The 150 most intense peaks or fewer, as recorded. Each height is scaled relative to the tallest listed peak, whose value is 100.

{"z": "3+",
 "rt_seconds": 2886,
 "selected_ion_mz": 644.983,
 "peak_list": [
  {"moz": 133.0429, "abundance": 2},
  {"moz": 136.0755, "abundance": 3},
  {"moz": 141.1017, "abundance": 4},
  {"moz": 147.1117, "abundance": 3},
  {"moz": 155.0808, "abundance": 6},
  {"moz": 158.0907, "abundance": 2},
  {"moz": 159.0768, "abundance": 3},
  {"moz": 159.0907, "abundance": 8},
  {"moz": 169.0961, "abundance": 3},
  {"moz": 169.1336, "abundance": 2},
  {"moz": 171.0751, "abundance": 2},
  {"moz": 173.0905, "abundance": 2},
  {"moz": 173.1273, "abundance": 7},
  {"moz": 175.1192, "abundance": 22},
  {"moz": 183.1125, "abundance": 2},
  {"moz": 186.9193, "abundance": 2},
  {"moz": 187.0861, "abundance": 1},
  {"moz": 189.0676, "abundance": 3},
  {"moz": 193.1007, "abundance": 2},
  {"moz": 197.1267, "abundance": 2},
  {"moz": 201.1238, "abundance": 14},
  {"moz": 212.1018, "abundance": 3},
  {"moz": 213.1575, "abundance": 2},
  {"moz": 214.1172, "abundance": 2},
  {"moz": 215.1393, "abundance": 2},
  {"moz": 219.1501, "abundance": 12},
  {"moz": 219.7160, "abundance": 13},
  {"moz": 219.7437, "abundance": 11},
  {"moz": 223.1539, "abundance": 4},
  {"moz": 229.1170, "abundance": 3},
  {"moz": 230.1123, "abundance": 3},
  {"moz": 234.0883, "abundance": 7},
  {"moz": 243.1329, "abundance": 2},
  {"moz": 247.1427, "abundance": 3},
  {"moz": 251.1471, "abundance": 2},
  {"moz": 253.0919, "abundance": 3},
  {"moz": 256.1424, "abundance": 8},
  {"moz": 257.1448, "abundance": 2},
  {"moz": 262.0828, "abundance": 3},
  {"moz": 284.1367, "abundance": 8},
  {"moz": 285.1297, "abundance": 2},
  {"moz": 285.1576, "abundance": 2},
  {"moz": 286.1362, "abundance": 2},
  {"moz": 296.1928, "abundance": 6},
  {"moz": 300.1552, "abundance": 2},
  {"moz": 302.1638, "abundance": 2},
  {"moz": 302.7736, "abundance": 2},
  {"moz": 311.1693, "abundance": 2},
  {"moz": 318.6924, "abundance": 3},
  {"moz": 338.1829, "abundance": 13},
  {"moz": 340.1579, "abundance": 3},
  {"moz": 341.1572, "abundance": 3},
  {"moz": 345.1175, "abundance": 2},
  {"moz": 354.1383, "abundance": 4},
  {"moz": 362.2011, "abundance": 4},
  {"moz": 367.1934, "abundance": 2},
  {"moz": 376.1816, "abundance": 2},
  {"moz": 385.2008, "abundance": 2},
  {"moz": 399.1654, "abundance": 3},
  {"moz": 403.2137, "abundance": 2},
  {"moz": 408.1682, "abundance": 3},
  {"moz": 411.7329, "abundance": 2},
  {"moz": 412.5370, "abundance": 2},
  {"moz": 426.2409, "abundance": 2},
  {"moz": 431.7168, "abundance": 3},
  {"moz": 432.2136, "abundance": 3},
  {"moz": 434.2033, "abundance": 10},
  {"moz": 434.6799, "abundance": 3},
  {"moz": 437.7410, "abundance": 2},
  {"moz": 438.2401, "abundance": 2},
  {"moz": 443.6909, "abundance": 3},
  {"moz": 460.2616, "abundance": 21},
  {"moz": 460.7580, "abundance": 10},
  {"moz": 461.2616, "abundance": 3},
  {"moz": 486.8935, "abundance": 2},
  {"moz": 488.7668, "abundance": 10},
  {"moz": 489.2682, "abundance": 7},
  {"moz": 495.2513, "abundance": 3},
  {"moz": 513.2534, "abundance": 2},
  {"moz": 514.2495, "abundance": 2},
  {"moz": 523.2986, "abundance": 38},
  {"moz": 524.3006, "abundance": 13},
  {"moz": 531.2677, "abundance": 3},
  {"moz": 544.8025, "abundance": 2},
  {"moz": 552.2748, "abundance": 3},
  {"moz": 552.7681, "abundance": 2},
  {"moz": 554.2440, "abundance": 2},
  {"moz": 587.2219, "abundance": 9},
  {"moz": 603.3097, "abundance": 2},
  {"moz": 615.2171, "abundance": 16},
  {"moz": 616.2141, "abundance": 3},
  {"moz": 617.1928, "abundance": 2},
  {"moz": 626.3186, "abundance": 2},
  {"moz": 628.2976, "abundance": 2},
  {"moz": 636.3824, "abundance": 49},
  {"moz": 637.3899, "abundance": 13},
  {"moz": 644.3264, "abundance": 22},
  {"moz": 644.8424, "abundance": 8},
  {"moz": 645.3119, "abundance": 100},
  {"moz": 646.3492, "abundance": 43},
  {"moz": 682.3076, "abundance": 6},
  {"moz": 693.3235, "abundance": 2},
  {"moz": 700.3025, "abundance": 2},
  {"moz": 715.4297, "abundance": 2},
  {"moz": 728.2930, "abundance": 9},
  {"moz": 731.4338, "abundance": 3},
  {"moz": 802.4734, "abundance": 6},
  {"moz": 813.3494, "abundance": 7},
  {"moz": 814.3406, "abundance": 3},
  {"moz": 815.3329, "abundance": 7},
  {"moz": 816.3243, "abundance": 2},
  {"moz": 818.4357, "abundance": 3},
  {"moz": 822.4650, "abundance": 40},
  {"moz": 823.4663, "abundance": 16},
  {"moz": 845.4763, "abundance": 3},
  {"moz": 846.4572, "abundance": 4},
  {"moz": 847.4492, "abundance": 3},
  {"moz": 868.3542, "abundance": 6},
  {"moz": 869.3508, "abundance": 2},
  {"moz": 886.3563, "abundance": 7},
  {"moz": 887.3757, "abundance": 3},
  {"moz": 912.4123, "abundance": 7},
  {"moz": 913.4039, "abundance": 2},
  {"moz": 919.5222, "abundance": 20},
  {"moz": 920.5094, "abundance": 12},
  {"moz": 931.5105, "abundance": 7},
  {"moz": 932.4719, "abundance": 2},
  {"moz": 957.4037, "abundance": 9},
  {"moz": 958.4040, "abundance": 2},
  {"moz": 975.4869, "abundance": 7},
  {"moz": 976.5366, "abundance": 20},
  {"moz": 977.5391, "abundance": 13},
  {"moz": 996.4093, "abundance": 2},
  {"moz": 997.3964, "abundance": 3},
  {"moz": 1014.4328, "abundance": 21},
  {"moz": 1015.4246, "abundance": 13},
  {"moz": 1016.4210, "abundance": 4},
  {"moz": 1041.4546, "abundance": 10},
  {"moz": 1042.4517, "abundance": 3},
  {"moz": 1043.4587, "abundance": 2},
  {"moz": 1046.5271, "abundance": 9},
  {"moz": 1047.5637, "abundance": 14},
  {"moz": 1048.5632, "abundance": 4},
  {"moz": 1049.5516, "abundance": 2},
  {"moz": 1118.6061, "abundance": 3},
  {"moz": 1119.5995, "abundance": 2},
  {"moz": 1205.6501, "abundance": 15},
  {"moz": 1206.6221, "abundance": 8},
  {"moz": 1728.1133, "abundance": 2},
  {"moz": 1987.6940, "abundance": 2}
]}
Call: C(cam)TTDHISAAGPWLK(cam)YR - 90%
PTMs: carbamidomethylation on C1 and carbamidomethylation on K14
Molecular formula: C85H129N25O25S
Calculated mass: 1931.9312 Da
Backbone bonds with an ion: 12 of 15
Labelled peaks:
* 133.0429 = a1
* 136.0755 = immonium Y
* 155.0808 = GP internal
* 158.0907 = y1-NH3
* 159.0768 = SA internal
* 159.0907 = immonium W
* 173.1273 = IS-CO internal
* 175.1192 = y1
* 183.1125 = IS-H2O internal
* 201.1238 = IS internal
* 212.1018 = SAA-H2O internal
* 223.1539 = HI-CO internal
* 230.1123 = SAA internal
* 234.0883 = a2
* 251.1471 = HI internal
* 253.0919 = DH internal
* 256.1424 = PW-CO internal
* 257.1448 = PW-CO internal isotope
* 262.0828 = b2
* 284.1367 = PW internal
* 318.6924 = y4(2+)
* 338.1829 = y2
* 341.1572 = GPW internal
* 345.1175 = b3-H2O
* 354.1383 = TDH internal
* 399.1654 = b7-H2O(2+)
* 403.2137 = y5-NH3(2+)
* 408.1682 = b7(2+)
* 411.7329 = y5(2+)
* 434.6799 = b8-H2O(2+)
* 443.6909 = b8(2+)
* 460.2616 = y6(2+)
* 488.7668 = y7(2+)
* 489.2682 = y7(2+) isotope
* 523.2986 = y3
* 524.3006 = y3 isotope
* 587.2219 = a5
* 615.2171 = b5
* 636.3824 = y4
* 637.3899 = y4 isotope
* 700.3025 = a6
* 728.2930 = b6
* 815.3329 = b7
* 822.4650 = y5
* 823.4663 = y5 isotope
* 868.3542 = b8-H2O
* 869.3508 = b8-H2O isotope
* 886.3563 = b8
* 919.5222 = y6
* 957.4037 = b9
* 958.4040 = b9 isotope
* 976.5366 = y7
* 977.5391 = y7 isotope
* 996.4093 = b10-H2O
* 1014.4328 = b10
* 1047.5637 = y8
* 1048.5632 = y8 isotope
* 1118.6061 = y9
* 1119.5995 = y9 isotope
* 1205.6501 = y10

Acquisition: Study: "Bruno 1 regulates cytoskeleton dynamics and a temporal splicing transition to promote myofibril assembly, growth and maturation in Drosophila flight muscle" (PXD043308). The sample under study is from Drosophila melanogaster. The study examines how the CELF family RNA-binding protein Bruno 1 (Bru1) controls myofibril assembly, growth and maturation and a developmental splicing transition in Drosophila indirect flight muscle. Whole-proteome label-free mass spectrometry compared control (w1118) and bru1 mutant (bru1M2) flight muscle at 72 h after puparium formation and in 1-day adults, with 4 biological replicates per genotype, alongside mRNA-Seq. Experimental condition: material: flight muscle. Proteolytic enzyme: trypsin. Instrument used: Q Exactive HF. Fragmentation used: HCD.